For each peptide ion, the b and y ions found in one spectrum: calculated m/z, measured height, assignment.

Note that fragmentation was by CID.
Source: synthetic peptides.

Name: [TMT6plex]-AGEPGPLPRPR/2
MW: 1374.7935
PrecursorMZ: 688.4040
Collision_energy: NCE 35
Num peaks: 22
272.172 50 y2
301.207 80 b1
358.229 110 b2
396.746 10 y7 2+
445.272 110 y8 2+
487.271 999 b3
525.326 50 y4
538.304 40 y10 2+
552.822 80 b9 2+
584.324 30 b4
601.348 80 b10 2+
638.410 40 y5
641.346 70 b5
735.462 40 y6
738.398 20 b6
792.484 20 y7
851.482 170 b7
889.537 789 y8
1018.579 10 y9
1075.601 40 y10
1104.636 70 b9
1201.689 50 b10

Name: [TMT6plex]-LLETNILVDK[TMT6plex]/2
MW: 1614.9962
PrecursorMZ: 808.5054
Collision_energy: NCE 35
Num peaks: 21
343.254 280 b1
376.276 999 y1
456.338 210 b2
491.303 260 y2
516.319 30 y7 2+
580.840 10 y8 2+
585.381 420 b3
590.371 290 y3
637.382 20 y9 2+
686.429 160 b4
703.455 420 y4
800.472 30 b5
816.539 130 y5
913.556 370 b6
930.582 190 y6
1026.640 350 b7
1031.630 360 y7
1125.708 260 b8
1160.672 190 y8
1240.735 789 b9
1273.756 300 y9

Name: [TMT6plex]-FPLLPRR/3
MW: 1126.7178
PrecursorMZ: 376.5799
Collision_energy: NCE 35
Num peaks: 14
175.119 350 y1
214.640 250 y3 2+
271.182 100 y4 2+
327.724 10 y5 2+
331.220 110 y2
377.239 10 b1
428.273 699 y3
474.291 40 b2
477.310 190 b6 2+
541.357 60 y4
587.375 999 b3
654.441 10 y5
700.460 160 b4
751.494 20 y6

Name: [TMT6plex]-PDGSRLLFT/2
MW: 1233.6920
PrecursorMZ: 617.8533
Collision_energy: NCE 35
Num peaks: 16
267.134 50 y2
371.706 230 b5 2+
428.248 140 b6 2+
442.250 819 b2
484.790 400 b7 2+
493.302 40 y4
499.271 60 b3
558.324 999 b8 2+
649.403 20 y5
736.435 20 y6
742.405 30 b5
793.457 919 y7
855.489 10 b6
908.484 70 y8
968.573 50 b7
1115.641 20 b8

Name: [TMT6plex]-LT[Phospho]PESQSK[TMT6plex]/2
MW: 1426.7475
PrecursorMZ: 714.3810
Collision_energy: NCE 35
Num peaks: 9
343.254 20 b1
376.276 30 y1
463.308 20 y2
524.268 140 b2
591.366 20 y3
678.398 70 y4
750.364 30 b4
807.441 80 y5
904.494 999 y6

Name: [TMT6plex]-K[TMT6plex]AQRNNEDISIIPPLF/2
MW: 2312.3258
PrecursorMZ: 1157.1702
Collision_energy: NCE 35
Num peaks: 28
376.223 10 y3
473.276 330 y4
586.360 20 y5
587.428 10 b1
658.465 20 b2
699.444 40 y6
707.894 230 b8 2+
764.436 50 b9 2+
786.524 20 b3
807.952 220 b10 2+
863.960 30 y15 2+
864.494 470 b11 2+
899.560 20 y8
921.036 999 b12 2+
942.625 20 b4
969.562 60 b13 2+
1014.587 20 y9
1018.089 100 b14 2+
1056.668 80 b5
1074.631 300 b15 2+
1257.672 10 y11
1299.753 20 b7
1414.780 90 b8
1527.864 30 b9
1614.896 20 b10
1726.912 10 y15
1727.980 50 b11
1841.065 390 b12

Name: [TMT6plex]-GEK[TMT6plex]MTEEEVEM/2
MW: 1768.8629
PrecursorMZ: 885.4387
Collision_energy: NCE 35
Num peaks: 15
416.234 20 b2
503.294 20 b5 2+
567.815 120 b6 2+
632.336 180 b7 2+
696.858 999 b8 2+
746.392 669 b9 2+
773.492 20 b3
810.913 939 b10 2+
904.533 10 b4
1005.580 10 b5
1134.623 30 b6
1263.666 20 b7
1354.643 20 y9
1392.708 30 b8
1491.776 20 b9

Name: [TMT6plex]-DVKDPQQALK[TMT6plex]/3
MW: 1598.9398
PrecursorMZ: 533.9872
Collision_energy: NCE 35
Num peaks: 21
286.684 15 b3 2+
345.197 73 b1
376.276 779 y1
392.724 59 b5 2+
408.761 29 y5 2+
444.266 118 b2
457.287 999 y6 2+
489.360 720 y2
514.801 323 y7 2+
520.782 705 b7 2+
556.301 838 b8 2+
560.397 514 y3
572.361 176 b3
578.848 29 y8 2+
612.843 529 b9 2+
628.382 29 y9 2+
687.387 573 b4
688.456 426 y4
816.514 29 y5
912.499 118 b6
913.567 59 y6

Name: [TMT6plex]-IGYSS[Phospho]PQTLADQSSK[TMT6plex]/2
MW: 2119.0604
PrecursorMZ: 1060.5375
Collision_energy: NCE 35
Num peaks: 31
343.254 30 b1
376.276 170 y1
400.276 20 b2
463.308 30 y2
489.277 30 y7 2+
550.340 30 y3
563.339 60 b3
603.830 20 y9 2+
650.371 50 b4
678.398 260 y4
735.856 10 y11 2+
779.372 10 y12 2+
793.425 90 y5
817.369 40 b5
860.903 40 y13 2+
864.462 110 y6
889.414 30 y14 2+
914.422 70 b6
977.547 120 y7
1042.481 999 b7
1078.594 50 y8
1206.653 20 y9
1256.613 30 b9
1303.706 490 y10
1327.650 50 b10
1442.677 110 b11
1557.736 20 y12
1570.735 10 b12
1657.767 20 b13
1744.799 20 b14
1777.821 20 y14

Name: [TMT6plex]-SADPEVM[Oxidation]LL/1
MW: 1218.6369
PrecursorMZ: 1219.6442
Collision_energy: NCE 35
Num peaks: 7
388.239 30 b2
503.266 999 b3
717.385 140 y6
729.362 220 b5
828.430 360 b6
975.465 200 b7
1088.550 310 b8